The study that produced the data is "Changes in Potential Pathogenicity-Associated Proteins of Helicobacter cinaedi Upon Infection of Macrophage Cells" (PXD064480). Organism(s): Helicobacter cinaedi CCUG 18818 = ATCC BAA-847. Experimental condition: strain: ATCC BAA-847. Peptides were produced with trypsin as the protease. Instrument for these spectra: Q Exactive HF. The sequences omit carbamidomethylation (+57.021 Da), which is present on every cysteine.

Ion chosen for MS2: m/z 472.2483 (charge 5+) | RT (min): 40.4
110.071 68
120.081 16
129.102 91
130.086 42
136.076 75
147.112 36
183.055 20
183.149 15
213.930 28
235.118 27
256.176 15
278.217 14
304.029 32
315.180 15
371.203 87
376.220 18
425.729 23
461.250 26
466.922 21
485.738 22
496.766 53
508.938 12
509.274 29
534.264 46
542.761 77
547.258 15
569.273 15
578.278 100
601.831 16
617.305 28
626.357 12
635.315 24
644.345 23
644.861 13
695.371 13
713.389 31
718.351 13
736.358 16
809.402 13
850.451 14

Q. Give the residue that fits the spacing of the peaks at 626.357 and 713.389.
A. The gap is 87.032, which matches serine (S), residue mass 87.032.

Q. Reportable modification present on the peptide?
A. Yes. What should be reported: deamidation on N3.

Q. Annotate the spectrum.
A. b10++ (578.278), y1-H2O (129.102), b3 (371.203), b9++ (542.761), imm Y (136.076), imm H (110.071), y9++ (496.766), b4 (534.264), y1-NH3 (130.086), y1 (147.112), y6 (713.389), b5-H2O (617.305), internal PH (235.118), y8++ (461.250), b5 (635.315), y7++ (425.729), b8++ (485.738), y3 (376.220), y11++ (601.831), b2-NH3++ (120.081), b6 (736.358), b10-H2O++ (569.273), b2 (256.176), y7 (850.451), b6-H2O (718.351), y5 (626.357), y14+++ (508.938)

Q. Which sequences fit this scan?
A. RVN(+0.98)YTTPHNAPIAAHSHLTQK
Est. probability: 0.99
Not ruled out: none found

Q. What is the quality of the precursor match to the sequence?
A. The theoretical value, m/z 472.2480, yields a relative error of +0.6 ppm.

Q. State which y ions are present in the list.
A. y1, y3, y5, y6, y7, y8, y9, y11 and y14.

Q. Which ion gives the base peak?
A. The peak at m/z 578.278 comes from b10++, that is, the first 10 residues (RVNYTTPHNA), charge 2+.

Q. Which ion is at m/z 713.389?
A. The peak at m/z 713.389 belongs to y6, i.e. the last 6 residues (SHLTQK), charge 1+.